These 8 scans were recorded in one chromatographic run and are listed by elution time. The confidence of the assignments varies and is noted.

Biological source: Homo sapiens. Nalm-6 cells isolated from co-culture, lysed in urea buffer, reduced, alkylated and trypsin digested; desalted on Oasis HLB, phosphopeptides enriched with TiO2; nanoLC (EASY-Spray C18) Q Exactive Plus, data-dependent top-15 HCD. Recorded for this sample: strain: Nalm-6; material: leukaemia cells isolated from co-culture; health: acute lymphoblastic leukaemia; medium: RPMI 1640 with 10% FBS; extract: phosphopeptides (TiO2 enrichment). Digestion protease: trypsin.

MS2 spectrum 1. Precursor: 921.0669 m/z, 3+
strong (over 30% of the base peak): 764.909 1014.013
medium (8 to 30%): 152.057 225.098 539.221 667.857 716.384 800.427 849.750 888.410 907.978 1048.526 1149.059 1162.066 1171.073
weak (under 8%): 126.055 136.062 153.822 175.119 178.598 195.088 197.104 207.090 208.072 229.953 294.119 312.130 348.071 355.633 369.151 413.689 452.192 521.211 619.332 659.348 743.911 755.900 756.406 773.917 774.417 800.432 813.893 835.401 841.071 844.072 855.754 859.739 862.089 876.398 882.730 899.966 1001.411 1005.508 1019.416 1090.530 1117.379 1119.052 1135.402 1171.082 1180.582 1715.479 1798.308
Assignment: SHSGTS[Phospho]PDNTAPPPPPPRPQPS[Phospho]HSR
Assignment confidence: 0.45
Lower-ranked matches: SHSGTS[Phospho]PDNTAPPPPPPRPQPSHS[Phospho]R (0.35)
Assigned peaks for the leading candidate:
764.909  y14-H3PO4^2
1014.013  y19-H3PO4^2
225.098  b2
667.857  y12-H3PO4^2
716.384  y13-H3PO4^2
907.978  y17-H3PO4^2
800.427  y15-H3PO4^2
888.410  prec-H3PO4^3
539.221  b6-H3PO4
619.332  y11-H3PO4^2
312.130  b3
813.893  y14^2
197.104  a2
1135.402  b11
175.119  y1
294.119  b3-H2O
369.151  b4
207.090  b2-H2O
452.192  b5-H2O

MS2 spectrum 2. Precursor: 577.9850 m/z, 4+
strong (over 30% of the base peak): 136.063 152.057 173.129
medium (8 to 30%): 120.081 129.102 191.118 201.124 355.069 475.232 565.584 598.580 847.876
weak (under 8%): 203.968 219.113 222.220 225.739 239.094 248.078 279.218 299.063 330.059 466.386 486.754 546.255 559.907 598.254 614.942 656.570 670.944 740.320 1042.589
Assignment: SLAFDS[Phospho]EHS[Phospho]ADEKEKPC[Carbamidomethyl]AK
Assignment confidence: 0.55
Assigned peaks:
173.129  a2
120.081  immonium F
129.102  y1-H2O
201.124  b2
475.232  y4
740.320  y12^2
486.754  y8-NH3^2

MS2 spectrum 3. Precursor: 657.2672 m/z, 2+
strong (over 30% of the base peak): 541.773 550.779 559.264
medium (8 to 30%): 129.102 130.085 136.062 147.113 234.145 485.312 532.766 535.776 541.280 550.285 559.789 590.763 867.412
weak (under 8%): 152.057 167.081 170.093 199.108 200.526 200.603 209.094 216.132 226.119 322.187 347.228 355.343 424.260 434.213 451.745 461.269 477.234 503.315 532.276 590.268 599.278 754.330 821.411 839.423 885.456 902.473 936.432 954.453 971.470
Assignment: QSS[Phospho]S[Phospho]RFNLSK
Assignment confidence: 0.30
Lower-ranked matches: QS[Phospho]SS[Phospho]RFNLSK (0.30); QS[Phospho]S[Phospho]SRFNLSK (0.25)
Protein match: Serine/threonine-protein phosphatase 2A 56 kDa regulatory subunit delta isoform (PPP2R5D, Q14738)
Assigned peaks for the leading candidate:
129.102  y1-H2O
234.145  y2
147.113  y1
130.085  y1-NH3
216.132  y2-H2O
347.228  y3
461.269  y4

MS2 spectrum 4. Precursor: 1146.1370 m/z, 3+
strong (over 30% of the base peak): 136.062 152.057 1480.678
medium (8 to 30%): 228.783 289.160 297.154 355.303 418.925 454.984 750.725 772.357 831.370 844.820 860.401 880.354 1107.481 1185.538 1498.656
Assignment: RS[Phospho]SEEVDGQHPAQEEVPES[Phospho]PQTSGPEAENR
Assignment confidence: 0.30
Lower-ranked matches: RSS[Phospho]EEVDGQHPAQEEVPES[Phospho]PQTSGPEAENR (0.30)
Assigned peaks for the leading candidate:
1480.678  y14-H3PO4
880.354  b15^2
1185.538  y11
1107.481  b10-H3PO4
772.357  y7
831.370  b15-H3PO4^2
289.160  y2
297.154  internal PAQ

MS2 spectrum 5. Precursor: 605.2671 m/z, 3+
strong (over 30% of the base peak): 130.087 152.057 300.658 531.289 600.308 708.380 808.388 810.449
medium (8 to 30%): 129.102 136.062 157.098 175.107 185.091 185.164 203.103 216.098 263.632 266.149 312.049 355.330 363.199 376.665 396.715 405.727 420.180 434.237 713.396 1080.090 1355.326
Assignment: TTSQAHS[Phospho]LPLS[Phospho]PASTR
Assignment confidence: 0.55
Lower-ranked matches: TTS[Phospho]QAHSLPLS[Phospho]PASTR (0.25); T[Phospho]TSQAHSLPLS[Phospho]PASTR (0.05)
Protein match: Nuclear factor NF-kappa-B p105 subunit (NFKB1, P19838)
Assigned peaks for the leading candidate:
810.449  y8-H3PO4
531.289  y5
300.658  y6-H3PO4^2
600.308  y6-H3PO4
808.388  b8-H3PO4
405.727  y8-H3PO4^2
266.149  y5^2
434.237  y4
713.396  y7-H3PO4
203.103  b2
175.107  a2
185.091  b2-H2O
363.199  y3
216.098  internal SQ

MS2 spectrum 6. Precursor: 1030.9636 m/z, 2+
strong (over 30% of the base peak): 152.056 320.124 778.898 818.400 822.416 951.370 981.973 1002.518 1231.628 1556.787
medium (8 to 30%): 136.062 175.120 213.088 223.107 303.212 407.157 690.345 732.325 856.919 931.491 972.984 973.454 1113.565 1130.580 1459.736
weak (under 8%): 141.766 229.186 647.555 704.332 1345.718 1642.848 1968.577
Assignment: SYS[Phospho]SPDITQAIQEEEKR
Assignment confidence: 0.55
Lower-ranked matches: SYSS[Phospho]PDITQAIQEEEKR (0.35); S[Phospho]YSSPDITQAIQEEEKR (0.05)
Protein match: Ubiquitin carboxyl-terminal hydrolase 8 (USP8, P40818)
Assigned peaks for the leading candidate:
1231.628  y10
981.973  prec-H3PO4^2
1002.518  y8
818.400  y6
822.416  y14^2
778.898  y13^2
1556.787  y13
320.124  b3-H3PO4
175.120  y1
931.491  y7
856.919  y15-H3PO4^2
1130.580  y9
223.107  a2
213.088  internal PD
732.325  b7-H3PO4
1459.736  y12
407.157  b4-H3PO4
690.345  y5
303.212  y2
1113.565  y9-NH3

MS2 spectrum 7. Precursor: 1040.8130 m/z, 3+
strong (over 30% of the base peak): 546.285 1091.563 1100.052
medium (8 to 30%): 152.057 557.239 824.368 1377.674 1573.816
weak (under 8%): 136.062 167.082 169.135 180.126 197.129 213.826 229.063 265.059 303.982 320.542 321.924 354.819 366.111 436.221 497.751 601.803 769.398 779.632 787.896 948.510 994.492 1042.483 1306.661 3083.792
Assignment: S[Phospho]PTPALC[Carbamidomethyl]DPPAC[Carbamidomethyl]SLPVASQPPQHLSEAGR
Assignment confidence: 0.90
Backbone bonds with an ion: 9 of 28; Protein match: Arginine-glutamic acid dipeptide repeats protein (RERE, Q9P2R6)
Assigned peaks:
1100.052  y21^2
1091.563  y10
546.285  y10^2
1573.816  y15
1377.674  y13
557.239  internal PALC[Carbamidomethyl]D
824.368  b8-H3PO4
769.398  y7
1306.661  y12
994.492  y9
169.135  internal PV-CO
265.059  b2
436.221  b5-H3PO4
497.751  y9^2
167.082  b2-H3PO4
601.803  y11-NH3^2
197.129  internal PV
366.111  b3

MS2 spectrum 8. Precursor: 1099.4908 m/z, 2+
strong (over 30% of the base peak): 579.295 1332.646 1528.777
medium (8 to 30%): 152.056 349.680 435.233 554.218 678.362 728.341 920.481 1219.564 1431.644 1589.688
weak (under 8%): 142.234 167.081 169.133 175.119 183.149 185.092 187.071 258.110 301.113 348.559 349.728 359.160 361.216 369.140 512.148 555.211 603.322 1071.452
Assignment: EAGENAPVLS[Phospho]DDELVSMSVR
Assignment confidence: 0.90
Backbone bonds with an ion: 6 of 19; Protein match: Transcription factor MafK (MAFK, O60675)
Assigned peaks:
1528.777  y14-H3PO4
1332.646  y12-H3PO4
579.295  y5
554.218  b6-H2O
1219.564  y11-H3PO4
678.362  y6
920.481  y8
361.216  y3
187.071  internal GE
369.140  b4-H2O
175.119  y1
301.113  internal GEN
258.110  b3
555.211  b6-NH3